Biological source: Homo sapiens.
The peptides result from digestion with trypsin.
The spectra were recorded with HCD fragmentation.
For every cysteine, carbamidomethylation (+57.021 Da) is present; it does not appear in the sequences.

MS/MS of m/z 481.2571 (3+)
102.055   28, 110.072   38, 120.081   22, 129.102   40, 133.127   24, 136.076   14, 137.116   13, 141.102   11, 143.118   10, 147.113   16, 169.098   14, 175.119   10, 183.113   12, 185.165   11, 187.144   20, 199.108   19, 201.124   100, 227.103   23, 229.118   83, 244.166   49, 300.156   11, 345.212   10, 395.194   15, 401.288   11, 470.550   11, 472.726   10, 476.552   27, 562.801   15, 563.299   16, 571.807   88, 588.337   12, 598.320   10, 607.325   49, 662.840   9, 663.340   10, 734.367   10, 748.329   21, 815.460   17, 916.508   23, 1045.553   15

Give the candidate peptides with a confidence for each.
VEAPETNIDKTPK
How sure: 0.99

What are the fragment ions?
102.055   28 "imm(E)", 110.072   38 "?", 120.081   22 "?", 129.102   40 "y1-H2O", 133.127   24 "?", 136.076   14 "?", 137.116   13 "?", 141.102   11 "AP-CO internal", 143.118   10 "?", 147.113   16 "y1", 169.098   14 "AP internal", 175.119   10 "?", 183.113   12 "?", 185.165   11 "?", 187.144   20 "?", 199.108   19 "TP internal", 201.124   100 "a2", 227.103   23 "PE internal", 229.118   83 "b2", 244.166   49 "y2", 300.156   11 "b3", 345.212   10 "y3", 395.194   15 "?", 401.288   11 "?", 470.550   11 "?", 472.726   10 "?", 476.552   27 "?", 562.801   15 "y10-H2O++", 563.299   16 "y10-NH3++", 571.807   88 "y10++", 588.337   12 "y5", 598.320   10 "y11-H2O++", 607.325   49 "y11++", 662.840   9 "y12-H2O++", 663.340   10 "y12-H2O++ isotope", 734.367   10 "?", 748.329   21 "?", 815.460   17 "y7", 916.508   23 "y8", 1045.553   15 "y9"

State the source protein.
Zinc finger CCCH domain-containing protein 11A (ZC3H11A, O75152), residues 311 to 323.

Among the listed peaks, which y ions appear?
y1, y2, y3, y5, y7, y8, y9, y10 and y11.

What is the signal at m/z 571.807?
m/z 571.807 corresponds to y10++, i.e. the last 10 residues (PETNIDKTPK), charge 2+.